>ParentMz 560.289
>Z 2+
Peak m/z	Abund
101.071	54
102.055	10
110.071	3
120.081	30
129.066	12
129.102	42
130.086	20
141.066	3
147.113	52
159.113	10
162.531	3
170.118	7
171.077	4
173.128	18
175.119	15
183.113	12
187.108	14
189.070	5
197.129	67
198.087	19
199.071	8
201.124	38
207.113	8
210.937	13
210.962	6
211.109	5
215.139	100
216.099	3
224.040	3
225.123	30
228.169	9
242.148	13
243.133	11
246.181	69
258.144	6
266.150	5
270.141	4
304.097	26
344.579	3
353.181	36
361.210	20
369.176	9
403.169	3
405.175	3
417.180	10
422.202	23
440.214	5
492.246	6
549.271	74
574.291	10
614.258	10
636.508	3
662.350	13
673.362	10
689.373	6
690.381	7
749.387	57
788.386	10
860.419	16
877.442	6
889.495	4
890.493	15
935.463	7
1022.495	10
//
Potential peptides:
1. ELQSLGMDVK [confident, 99%]
Mods: none; Theoretical neutral mass: 1118.5642 Da; Bonds covered: 8 of 9; Source protein: DNA-directed RNA polymerase subunit beta (rpoB, P37870); Protein positions: 1134-1143; Precursor neutral mass: 1118.563 Da; Residues whose order the peaks leave open: E1-L2
Assignments: 101.071 Imm-Q, 102.055 a1, 129.102 y1-H2O, 130.086 y1-NH3, 147.113 y1, 173.128 int. SL-CO, 183.113 int. SL-H2O, 189.070 int. GM, 198.087 int. QS-H2O, 201.124 int. SL, 215.139 a2, 216.099 int. QS, 225.123 b2-H2O, 228.169 y2-H2O, 242.148 int. LQ, 243.133 b2, 246.181 y2, 258.144 int. SLG, 304.097 int. GMD, 353.181 b3-H2O, 361.210 y3, 417.180 int. LGMD, 440.214 b4-H2O, 492.246 y4, 549.271 y5, 662.350 y6, 749.387 y7, 860.419 y8-NH3, 877.442 y8

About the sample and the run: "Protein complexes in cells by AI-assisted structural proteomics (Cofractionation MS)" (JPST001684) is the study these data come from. The sample was sourced from Bacillus subtilis subsp. subtilis str. 168. Experimental condition: strain: 168. The proteins were cleaved with trypsin. Spectra from Q Exactive.